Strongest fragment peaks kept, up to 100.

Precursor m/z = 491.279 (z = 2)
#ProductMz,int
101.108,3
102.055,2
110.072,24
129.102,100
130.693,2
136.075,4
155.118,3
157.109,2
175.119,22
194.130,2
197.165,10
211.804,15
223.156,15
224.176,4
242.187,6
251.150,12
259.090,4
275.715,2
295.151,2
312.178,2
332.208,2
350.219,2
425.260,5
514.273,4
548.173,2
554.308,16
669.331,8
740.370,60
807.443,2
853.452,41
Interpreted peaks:
| m/z | ion |
|---|---|
| 101.108 | a1 |
| 102.055 | imm E |
| 110.072 | imm H |
| 157.109 | y1-H2O |
| 175.119 | y1 |
| 223.156 | int IH-CO |
| 224.176 | b2-H2O |
| 242.187 | b2 |
| 251.150 | int IH |
| 295.151 | y2-NH3 |
| 312.178 | y2 |
| 425.260 | y3 |
| 554.308 | y4 |
| 669.331 | y5 |
| 740.370 | y6 |
| 807.443 | b7 |
| 853.452 | y7 |
Candidate sequences:
  KLADEIHR (high, 99%)
Elemental formula: C42H72N14O13
Explained intensity: 59%
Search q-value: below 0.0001
Source protein: DNA repair protein RecN (recN, P17894)
Protein's organism: Bacillus subtilis
Residues the ladder does not order: none

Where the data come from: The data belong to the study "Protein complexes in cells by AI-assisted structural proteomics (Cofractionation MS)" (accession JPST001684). The sample is from Bacillus subtilis subsp. subtilis str. 168. The sample: strain: 168. The digest was prepared with trypsin. The mass spectrometer was Q Exactive.